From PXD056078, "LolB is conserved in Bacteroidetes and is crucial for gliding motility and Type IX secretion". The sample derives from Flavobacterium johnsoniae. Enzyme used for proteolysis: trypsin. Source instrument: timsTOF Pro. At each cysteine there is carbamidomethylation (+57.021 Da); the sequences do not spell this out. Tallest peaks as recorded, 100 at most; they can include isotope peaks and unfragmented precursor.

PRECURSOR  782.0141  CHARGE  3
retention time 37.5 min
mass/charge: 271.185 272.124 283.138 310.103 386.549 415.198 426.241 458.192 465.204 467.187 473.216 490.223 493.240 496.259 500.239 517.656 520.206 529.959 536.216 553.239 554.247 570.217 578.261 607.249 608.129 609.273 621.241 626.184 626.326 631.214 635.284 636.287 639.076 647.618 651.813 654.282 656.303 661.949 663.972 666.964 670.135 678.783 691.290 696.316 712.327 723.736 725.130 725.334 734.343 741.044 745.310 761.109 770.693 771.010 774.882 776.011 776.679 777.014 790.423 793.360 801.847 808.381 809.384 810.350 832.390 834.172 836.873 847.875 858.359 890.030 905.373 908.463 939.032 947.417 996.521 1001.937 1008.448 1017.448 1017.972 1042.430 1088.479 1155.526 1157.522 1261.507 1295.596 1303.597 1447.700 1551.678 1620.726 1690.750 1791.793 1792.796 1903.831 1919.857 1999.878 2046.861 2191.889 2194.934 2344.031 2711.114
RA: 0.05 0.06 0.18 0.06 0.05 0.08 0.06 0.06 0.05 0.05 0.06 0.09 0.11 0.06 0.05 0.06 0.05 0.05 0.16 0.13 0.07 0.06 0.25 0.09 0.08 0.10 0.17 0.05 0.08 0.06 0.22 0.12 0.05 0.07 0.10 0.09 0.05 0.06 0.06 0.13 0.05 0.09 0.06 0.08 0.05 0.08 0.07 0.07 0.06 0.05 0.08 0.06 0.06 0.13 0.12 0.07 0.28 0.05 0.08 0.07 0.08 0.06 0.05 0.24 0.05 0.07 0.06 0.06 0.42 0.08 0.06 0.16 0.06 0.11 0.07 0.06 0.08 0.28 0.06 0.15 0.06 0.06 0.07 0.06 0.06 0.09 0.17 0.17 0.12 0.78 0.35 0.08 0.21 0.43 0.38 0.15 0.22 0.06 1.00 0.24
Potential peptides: {"YFNQTASTEFPTVGGHDAMDR": "90%"}
Mods: none; Chemical formula: C101H146N28O35S; Mass error: -0.9 ppm; Share of listed intensity explained: 42%; Bond coverage: 9 of 20; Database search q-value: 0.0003; Cleavage: one end was not made by the enzyme; Residues whose order the peaks leave open: Y1-F2, S7-E9, P11-V13, G14-H16, D17-R21
Peaks accounted for: 283.14 a2, 536.22 b4-NH3, 553.24 b4, 554.25 b4 M+1, 578.26 y11 2+, 607.25 y5, 654.28 b5, 725.33 b6, 776.01 prec-H2O 3+, 801.85 y15-NH3 2+, 810.35 y15 2+, 836.87 y16-H2O 2+, 858.36 y8, 1008.45 y19-H2O 2+, 1017.45 y19 2+, 1042.43 b9, 1155.53 y11, 1690.75 y16, 1791.79 y17, 1792.80 y17 M+1, 1919.86 y18, 2344.03 prec